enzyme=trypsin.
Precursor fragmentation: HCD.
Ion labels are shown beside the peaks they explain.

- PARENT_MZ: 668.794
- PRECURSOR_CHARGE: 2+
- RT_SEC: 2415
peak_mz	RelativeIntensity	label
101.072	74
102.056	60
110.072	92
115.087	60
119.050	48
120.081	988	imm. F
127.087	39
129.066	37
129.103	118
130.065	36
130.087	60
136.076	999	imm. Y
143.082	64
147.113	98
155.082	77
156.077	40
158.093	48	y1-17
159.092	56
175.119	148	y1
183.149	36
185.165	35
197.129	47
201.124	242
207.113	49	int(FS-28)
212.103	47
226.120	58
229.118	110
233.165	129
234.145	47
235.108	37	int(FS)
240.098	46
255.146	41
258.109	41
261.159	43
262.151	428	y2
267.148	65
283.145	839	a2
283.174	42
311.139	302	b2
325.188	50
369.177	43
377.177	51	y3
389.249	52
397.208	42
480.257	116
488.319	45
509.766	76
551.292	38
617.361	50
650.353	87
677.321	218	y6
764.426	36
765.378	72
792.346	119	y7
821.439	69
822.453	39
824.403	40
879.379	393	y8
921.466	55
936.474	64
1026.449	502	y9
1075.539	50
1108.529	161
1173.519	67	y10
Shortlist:
  YFFSDSNVDSR: 99%
Molecular formula: C59H81N15O21
Calculated mass: 1335.5731 Da
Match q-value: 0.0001
Neutral mass: 1335.573 Da
Order taken from the database: S6-V8
Looks chimeric with: IFGPGVDGPVYSK/2 at m/z 668.35, with y1 147.113, y2 234.145, b2 261.159, y3 397.208, y6 650.353, y7 765.378, y9 921.466, y11 1075.539